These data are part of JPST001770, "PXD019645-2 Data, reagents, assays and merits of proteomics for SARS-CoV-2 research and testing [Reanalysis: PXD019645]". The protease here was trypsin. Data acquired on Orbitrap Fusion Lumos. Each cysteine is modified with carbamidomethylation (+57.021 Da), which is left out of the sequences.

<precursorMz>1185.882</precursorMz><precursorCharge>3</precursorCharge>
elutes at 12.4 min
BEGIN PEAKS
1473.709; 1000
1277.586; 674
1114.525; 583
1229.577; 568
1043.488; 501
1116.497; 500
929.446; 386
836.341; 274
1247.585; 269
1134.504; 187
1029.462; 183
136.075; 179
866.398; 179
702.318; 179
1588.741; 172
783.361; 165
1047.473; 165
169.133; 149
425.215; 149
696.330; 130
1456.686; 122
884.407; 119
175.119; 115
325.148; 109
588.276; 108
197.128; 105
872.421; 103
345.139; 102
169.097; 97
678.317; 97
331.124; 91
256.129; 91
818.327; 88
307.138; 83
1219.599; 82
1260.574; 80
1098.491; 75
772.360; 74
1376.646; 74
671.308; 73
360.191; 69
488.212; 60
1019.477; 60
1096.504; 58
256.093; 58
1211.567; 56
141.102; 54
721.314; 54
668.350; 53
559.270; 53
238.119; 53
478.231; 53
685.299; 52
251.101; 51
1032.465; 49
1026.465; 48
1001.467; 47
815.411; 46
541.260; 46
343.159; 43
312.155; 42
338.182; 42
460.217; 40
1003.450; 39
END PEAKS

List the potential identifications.
1. DSAAITHSTYSLPASSYSQDPVYANGGLNYSYR: very strong

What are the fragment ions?
175.119 = y1, 338.182 = y2, 425.215 = y3, 588.276 = y4, 702.318 = y5, 872.421 = y7, 929.446 = y8, 1043.488 = y9, 1114.525 = y10, 1277.586 = y11, 1376.646 = y12, 1473.709 = y13, 1588.741 = y14, 1211.567 = y22 2+, 345.139 = b4, 559.270 = b6, 696.330 = b7, 783.361 = b8, 884.407 = b9, 1047.473 = b10, 1134.504 = b11, 1247.585 = b12, 685.299 = y5-NH3, 1026.465 = y9-NH3, 1456.686 = y13-NH3, 256.093 = b3-H2O, 541.260 = b6-H2O, 678.317 = b7-H2O, 866.398 = b9-H2O, 1029.462 = b10-H2O, 1116.497 = b11-H2O, 1229.577 = b12-H2O, 1019.477 = a10, 1219.599 = a12, 141.102 = int PA-CO, 169.097 = int PA, 169.133 = int PV-CO, 197.128 = int PV, 238.119 = int PAS-H2O, 251.101 = int YS, 256.129 = int PAS, 312.155 = int DPV, 331.124 = int SQD, 343.159 = int PASS, 360.191 = int PVY, 478.231 = int LNYS, 136.075 = immonium Y